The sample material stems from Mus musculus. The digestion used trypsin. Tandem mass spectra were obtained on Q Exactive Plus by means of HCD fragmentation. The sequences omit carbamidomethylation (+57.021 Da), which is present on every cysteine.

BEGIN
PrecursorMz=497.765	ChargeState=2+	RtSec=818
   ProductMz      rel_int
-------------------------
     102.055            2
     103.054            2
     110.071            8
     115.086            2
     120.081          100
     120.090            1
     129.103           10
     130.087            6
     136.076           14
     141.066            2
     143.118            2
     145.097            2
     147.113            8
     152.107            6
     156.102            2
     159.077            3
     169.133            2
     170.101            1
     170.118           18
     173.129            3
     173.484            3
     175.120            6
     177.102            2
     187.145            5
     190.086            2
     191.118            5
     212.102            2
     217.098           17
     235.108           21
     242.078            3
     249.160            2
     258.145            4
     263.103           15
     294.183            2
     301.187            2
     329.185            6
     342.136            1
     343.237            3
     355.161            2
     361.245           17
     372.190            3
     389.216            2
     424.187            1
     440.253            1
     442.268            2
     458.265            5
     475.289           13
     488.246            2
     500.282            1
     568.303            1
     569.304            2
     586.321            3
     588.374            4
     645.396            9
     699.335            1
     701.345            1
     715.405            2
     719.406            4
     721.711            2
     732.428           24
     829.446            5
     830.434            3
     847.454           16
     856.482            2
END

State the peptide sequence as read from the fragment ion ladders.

A neutral mass of 993.515 Da follows from the precursor at m/z 497.765 with charge 2+.

We read the y series from the C-terminus, starting from water plus a proton (19.018):
y1 147.113: +128.095 = K
y(n) 361.245: +214.132 = a gap that could be L/I + T
y(n) 475.289: +114.044 = N
y(n) 588.374: +113.085 = L/I
y(n) 645.396: +57.022 = G
y(n) 732.428: +87.032 = S
y(n) 847.454: +115.026 = D
Delta mass, final y ion to intact peptide (MH+): 147.07 = F

Result: FDSGLN{214.132}K, incomplete where a mass is shown. L = Leu or Ile.

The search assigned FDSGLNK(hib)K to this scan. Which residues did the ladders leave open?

K(hib) accounts for the 214.132 gap (calc. 214.132).
Its calculated mass is 993.513 Da, and the precursor gives 993.515.

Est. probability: 90%
Assigned peaks:
120.081: Imm-F
129.103: y(1)-H2O
130.087: y(1)-NH3
147.113: y(1)
235.108: a(2)
258.145: int(SGL)
263.103: b(2)
301.187: int(NK(hib)-CO)
329.185: int(NK(hib))
343.237: y(2)-H2O
361.245: y(2)
372.190: int(SGLN)
442.268: int(LNK(hib))
458.265: y(3)-NH3
475.289: y(3)
588.374: y(4)
645.396: y(5)
715.405: y(6)-NH3
732.428: y(6)
829.446: y(7)-H2O
830.434: y(7)-NH3
847.454: y(7)